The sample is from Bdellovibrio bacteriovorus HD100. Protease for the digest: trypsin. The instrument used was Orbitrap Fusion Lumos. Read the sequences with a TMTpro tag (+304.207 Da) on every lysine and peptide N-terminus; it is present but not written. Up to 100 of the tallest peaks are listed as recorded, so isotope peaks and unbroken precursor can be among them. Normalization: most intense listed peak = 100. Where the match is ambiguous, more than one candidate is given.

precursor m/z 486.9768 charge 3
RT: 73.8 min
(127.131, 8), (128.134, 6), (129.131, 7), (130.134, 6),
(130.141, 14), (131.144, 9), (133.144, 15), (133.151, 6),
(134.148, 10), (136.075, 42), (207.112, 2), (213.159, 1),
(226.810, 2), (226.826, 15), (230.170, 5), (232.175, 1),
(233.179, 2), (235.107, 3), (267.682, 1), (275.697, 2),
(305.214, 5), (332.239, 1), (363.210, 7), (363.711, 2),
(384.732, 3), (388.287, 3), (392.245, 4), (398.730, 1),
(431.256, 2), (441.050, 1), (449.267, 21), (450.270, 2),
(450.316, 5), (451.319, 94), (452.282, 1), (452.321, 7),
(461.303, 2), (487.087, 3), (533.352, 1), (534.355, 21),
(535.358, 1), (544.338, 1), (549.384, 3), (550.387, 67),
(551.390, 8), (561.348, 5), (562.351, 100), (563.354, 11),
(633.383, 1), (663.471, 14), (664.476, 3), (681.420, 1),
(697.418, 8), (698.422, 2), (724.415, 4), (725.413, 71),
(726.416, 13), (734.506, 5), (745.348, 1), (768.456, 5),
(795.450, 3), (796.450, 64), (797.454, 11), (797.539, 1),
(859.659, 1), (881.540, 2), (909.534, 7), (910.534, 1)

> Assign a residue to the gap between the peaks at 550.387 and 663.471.
They sit 113.084 apart, and that matches leucine or isoleucine (L/I) (residue mass 113.084).

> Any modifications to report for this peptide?
No, nothing to report.

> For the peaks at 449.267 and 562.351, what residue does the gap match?
Peak-to-peak difference 113.084; matches leucine or isoleucine (L/I), residue mass 113.084.

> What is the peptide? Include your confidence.
SGIYALVK (99%)

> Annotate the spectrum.
y1 +K 451.319
y2 +V 550.387
y2++ 275.697
y3 +L 663.471
y3++ 332.239
y4 +A 734.506
b1 +S 392.245
b2 +G 449.267
b3 +I 562.351
b4 +Y 725.413
b5 +A 796.450
b6 +L 909.534
b2-H2O 431.256
b3-H2O 544.338
a3 534.355
a4 697.418
a5 768.456
a6 881.540
int. YA-CO 207.112
int. LV 213.159
int. YA 235.107
immonium Y 136.075
cleaved tag 305.214
tag reporter 127.131
tag reporter 128.134
tag reporter 129.131
tag reporter 130.134
tag reporter 130.141
tag reporter 131.144
tag reporter 133.144
tag reporter 133.151
tag reporter 134.148
b2 iso1 450.270
y1 iso1 452.321
a3 iso1 535.358
y2 iso1 551.390
b3 iso1 563.354
y3 iso1 664.476
a4 iso1 698.422
b4 iso1 726.416
b5 iso1 797.454
b6 iso1 910.534

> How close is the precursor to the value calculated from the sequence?
The expected m/z is 486.9774, making the error -1.2 ppm.

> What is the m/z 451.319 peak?
m/z: 451.319 | Ion: y1 | Description: the last residue (K), charge 1+